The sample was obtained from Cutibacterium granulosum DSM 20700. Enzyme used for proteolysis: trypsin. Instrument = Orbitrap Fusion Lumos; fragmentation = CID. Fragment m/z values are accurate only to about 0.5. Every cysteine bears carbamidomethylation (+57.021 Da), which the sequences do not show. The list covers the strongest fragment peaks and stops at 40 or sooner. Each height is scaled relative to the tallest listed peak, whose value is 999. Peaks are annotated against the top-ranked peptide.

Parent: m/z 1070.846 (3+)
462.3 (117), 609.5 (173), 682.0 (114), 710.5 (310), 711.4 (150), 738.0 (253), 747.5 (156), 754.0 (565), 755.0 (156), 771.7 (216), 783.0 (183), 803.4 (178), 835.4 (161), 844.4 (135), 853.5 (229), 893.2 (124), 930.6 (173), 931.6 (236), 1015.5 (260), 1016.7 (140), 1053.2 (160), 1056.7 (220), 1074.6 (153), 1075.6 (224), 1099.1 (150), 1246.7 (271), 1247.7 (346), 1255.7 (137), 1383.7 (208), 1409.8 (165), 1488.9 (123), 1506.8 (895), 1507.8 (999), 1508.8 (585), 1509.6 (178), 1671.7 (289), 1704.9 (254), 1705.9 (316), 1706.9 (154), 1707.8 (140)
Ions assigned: none made
Sequence: no reliable match
Neutral mass: 3209.516 Da